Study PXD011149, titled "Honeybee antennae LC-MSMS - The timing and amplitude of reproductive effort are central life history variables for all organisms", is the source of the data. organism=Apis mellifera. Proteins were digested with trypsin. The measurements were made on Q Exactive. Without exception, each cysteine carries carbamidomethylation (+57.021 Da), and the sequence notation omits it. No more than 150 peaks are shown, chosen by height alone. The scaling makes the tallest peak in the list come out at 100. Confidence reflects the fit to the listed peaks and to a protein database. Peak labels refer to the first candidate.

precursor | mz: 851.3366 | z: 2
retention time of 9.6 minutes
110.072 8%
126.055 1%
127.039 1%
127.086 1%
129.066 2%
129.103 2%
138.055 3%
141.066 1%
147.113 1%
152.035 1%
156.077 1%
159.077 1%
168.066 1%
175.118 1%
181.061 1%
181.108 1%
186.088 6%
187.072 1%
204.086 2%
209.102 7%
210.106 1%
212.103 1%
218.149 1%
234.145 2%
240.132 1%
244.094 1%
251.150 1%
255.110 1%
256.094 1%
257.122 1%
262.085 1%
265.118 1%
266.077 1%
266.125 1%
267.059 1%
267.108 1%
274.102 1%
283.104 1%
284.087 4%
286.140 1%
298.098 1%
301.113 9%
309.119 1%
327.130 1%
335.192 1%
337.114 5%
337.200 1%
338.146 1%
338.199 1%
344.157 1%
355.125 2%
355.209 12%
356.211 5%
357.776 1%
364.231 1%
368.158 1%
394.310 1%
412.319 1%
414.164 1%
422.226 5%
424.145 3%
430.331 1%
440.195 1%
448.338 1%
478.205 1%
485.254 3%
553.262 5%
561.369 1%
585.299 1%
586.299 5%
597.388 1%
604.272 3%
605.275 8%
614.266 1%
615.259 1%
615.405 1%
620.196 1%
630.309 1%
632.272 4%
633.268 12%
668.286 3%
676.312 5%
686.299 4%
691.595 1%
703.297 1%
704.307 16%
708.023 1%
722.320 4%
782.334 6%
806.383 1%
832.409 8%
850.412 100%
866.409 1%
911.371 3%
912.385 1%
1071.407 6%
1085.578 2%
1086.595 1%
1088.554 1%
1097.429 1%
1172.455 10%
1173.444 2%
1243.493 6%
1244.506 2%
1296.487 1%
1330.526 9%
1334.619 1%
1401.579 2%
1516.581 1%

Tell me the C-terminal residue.
Residue: lysine (K).

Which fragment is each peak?
m/z 147.113: y1
m/z 234.145: y2
m/z 335.192: y3
m/z 422.226: y4
m/z 553.262: y5
m/z 668.286: y6
m/z 782.334: y7
m/z 911.371: y8
m/z 1071.407: y9
m/z 1172.455: y10
m/z 1243.493: y11
m/z 1330.526: y12
m/z 1401.579: y13
m/z 1516.581: y14
m/z 186.088: b2
m/z 301.113: b3
m/z 129.103: y1-H2O
m/z 283.104: b3-H2O
m/z 284.087: b3-NH3
m/z 355.125: b4-NH3
m/z 256.094: internal DAS-H2O
m/z 274.102: internal DAS
m/z 1244.506: y11 isotope

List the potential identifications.
1. GQDASATCENDMSTSK, secure

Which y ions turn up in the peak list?
y1, y2, y3, y4, y5, y6, y7, y8, y9, y10, y11, y12, y13 and y14.

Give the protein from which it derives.
Uncharacterized protein LOC724773 (724773, A0A7M7LKH1), residues 5 to 20.